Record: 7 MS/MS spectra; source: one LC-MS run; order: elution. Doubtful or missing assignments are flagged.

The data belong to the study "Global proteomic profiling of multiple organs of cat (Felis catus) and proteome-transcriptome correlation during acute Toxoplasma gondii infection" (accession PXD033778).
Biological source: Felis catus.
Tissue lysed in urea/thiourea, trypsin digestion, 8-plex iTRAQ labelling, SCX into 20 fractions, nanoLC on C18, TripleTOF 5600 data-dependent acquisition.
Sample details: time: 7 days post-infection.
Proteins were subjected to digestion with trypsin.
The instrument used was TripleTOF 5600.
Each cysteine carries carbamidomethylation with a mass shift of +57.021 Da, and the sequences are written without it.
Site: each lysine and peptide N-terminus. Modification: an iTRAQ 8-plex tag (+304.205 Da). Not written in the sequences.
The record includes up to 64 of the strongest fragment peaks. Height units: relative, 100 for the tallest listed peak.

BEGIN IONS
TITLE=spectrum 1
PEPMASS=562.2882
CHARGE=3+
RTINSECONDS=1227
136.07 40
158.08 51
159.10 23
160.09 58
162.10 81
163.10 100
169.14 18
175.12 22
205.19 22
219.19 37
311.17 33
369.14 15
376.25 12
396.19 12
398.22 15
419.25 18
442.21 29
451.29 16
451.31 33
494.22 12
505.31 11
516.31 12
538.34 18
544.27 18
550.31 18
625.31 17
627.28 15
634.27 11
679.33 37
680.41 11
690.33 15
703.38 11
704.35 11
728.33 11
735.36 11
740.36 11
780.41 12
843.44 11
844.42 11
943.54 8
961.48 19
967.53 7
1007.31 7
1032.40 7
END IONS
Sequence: unassigned

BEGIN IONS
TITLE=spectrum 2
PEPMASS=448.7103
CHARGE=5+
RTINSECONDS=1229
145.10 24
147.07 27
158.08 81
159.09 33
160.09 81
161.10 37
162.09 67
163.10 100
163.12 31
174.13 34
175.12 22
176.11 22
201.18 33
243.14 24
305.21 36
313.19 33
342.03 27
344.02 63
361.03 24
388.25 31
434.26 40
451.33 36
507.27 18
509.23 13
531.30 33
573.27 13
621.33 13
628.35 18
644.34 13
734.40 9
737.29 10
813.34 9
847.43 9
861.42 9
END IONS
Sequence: unknown

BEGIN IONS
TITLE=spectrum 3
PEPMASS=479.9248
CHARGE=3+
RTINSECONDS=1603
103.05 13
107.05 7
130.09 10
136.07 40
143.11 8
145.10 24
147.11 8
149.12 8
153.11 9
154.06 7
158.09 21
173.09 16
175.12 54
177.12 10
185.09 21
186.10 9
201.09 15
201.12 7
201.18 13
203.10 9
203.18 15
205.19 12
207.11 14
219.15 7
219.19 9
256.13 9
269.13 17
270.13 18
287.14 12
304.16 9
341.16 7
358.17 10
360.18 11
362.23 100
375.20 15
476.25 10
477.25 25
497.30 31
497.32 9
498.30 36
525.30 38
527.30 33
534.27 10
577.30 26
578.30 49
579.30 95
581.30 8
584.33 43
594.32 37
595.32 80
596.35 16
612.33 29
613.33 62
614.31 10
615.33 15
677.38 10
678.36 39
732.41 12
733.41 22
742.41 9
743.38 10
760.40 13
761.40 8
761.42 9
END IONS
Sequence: unidentified

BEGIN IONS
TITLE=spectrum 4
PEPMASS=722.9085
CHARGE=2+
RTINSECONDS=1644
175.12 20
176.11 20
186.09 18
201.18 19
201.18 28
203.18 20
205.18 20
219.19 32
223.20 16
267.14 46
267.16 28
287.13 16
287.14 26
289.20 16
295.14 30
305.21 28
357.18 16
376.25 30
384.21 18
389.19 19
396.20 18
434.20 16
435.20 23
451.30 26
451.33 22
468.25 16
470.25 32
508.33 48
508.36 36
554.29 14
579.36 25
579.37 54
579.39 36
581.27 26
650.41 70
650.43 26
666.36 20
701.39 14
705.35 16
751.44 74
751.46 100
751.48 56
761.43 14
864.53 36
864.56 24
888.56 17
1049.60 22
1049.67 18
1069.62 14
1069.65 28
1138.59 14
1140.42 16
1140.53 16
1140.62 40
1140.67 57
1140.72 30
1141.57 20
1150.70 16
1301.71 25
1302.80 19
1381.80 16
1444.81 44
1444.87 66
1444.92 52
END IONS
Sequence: no peptide assigned

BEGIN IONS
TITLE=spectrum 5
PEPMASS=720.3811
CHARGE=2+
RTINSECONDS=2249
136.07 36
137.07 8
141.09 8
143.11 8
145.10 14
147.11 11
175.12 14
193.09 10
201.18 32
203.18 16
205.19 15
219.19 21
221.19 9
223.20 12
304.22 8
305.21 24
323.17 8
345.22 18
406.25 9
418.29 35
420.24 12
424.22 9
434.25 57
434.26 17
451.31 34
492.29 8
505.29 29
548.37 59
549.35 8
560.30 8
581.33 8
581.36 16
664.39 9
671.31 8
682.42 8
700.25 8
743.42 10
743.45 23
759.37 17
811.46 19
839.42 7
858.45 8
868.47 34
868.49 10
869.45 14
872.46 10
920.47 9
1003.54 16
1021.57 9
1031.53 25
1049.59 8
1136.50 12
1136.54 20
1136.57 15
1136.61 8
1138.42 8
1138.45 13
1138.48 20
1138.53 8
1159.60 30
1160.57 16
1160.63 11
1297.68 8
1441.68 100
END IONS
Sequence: not identified

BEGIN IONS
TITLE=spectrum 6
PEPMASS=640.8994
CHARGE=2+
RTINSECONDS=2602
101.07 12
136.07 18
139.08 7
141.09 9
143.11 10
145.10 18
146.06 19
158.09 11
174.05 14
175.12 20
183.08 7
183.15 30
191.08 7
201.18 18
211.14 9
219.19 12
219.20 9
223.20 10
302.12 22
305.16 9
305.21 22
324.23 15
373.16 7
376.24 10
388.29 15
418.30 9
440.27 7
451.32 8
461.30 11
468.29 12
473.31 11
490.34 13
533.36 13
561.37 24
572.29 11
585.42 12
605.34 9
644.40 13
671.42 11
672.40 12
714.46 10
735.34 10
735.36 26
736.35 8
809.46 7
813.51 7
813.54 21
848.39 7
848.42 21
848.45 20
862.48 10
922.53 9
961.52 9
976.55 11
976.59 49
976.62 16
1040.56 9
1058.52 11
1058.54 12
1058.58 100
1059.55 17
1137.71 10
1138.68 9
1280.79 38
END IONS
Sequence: YVELLALR [85%]
Modified residues: only the fixed ones | Cleavages seen: 6 of 7 | From protein: Myotubularin (MTM1, A0ABI7VRA0) | Species: Felis catus
Ions assigned: intact tag (305.21), y1 (175.12), imm(Y) (136.07), y5 (585.42), y1-17 (158.09), y6 (714.46), b5 (922.53), y7 (813.51), a1 (440.27), b4 (809.46)

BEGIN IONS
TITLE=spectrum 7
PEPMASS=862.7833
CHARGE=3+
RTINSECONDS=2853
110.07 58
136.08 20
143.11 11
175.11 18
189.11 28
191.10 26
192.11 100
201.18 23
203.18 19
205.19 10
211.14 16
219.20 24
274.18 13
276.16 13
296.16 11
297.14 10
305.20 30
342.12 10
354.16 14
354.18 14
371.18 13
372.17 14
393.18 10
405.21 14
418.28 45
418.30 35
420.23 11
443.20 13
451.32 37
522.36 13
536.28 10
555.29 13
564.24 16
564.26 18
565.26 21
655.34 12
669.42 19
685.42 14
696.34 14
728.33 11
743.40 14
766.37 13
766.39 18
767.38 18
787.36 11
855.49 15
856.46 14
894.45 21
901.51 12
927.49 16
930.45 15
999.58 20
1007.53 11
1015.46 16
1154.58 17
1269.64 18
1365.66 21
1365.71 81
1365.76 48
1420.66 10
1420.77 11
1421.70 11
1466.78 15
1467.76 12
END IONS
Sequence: LPPGPPPDELDFIQAYEEVR [85%]
Modified residues: only the fixed ones | Cleavages seen: 7 of 19 | From protein: Plectin (PYGM, A0ABI7VTX6) | Species: Felis catus
Ions assigned: b1 (418.30), y7 (894.45), y11-17 (1365.66), b4 (669.42), y9 (1154.58), y6 (766.37), y2 (274.18), y8 (1007.53)